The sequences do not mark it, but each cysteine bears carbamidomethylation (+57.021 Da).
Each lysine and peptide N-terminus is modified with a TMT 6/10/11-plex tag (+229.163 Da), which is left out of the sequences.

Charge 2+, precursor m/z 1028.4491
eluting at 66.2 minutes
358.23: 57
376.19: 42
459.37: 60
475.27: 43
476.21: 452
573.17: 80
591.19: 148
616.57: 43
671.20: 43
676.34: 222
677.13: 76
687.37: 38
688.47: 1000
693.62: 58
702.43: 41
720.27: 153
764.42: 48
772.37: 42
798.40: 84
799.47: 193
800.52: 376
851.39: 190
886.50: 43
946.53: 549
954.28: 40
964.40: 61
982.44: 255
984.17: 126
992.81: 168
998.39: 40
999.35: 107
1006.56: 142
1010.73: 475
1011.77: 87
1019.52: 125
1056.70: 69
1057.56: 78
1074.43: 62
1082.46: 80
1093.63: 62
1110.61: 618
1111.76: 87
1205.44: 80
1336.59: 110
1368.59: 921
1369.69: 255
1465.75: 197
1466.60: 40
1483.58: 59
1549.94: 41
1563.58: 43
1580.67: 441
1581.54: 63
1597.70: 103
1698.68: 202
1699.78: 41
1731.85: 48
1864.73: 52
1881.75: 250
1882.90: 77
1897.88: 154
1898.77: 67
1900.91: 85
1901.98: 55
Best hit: QTNDYMQPEEDWDR, confident
Chemical formula: C84[13C]4H127N22[15N]O32S; Monoisotopic mass: 2054.8843 Da; Matched intensity: 70%; Cleavages seen: 11 of 13; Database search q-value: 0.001; Neutral mass: 2054.884 Da; Specificity: one end was not made by the enzyme
Assigned peaks: 688.47 b4, 1368.59 y10, 1110.61 b7, 946.53 y7, 476.21 y3, 1580.67 b11, 1369.69 y10 iso1, 982.44 b6, 1881.75 b13, 1698.68 y13, 1465.75 b10, 799.47 y12^2+, 851.39 b5, 720.27 y5, 591.19 y4, 1019.52 precursor-H2O^2+, 1336.59 b9, 1597.70 y12, 1111.76 b7 iso1, 1082.46 a7, 1205.44 y9, 1057.56 y8-NH3, 1882.90 b13 iso1, 1581.54 b11 iso1, 1074.43 y8, 964.40 b6-H2O, 459.37 b2, 1483.58 y11, 358.23 b1, 1864.73 b13-NH3, 1563.58 b11-NH3, 671.20 b4-NH3, 702.43 y5-H2O, 1699.78 y13 iso1

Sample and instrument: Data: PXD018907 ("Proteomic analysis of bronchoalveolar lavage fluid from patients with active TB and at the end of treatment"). Sample organism: Homo sapiens. BALF supernatant filtered, concentrated, albumin/IgG depleted, acetone precipitated, FASP trypsin digestion, TMT 10-plex labelling, pooled, C18 StageTip high-pH fractionation (10 fractions); nanoLC C18, Orbitrap Fusion Lumos, positive DDA SPS-MS3. Conditions of this sample: material: bronchoalveolar lavage fluid supernatant; mixed groups: active TB pretreatment and end of treatment in one TMT set; extract: albumin and IgG depleted, C18 StageTip fractionated peptides; fraction: fraction 1. Digestion protease: trypsin. Mass spectrometer: Orbitrap Fusion Lumos. Fragmentation method: CID. Fragment masses are of low resolution, good to about 0.5 m/z.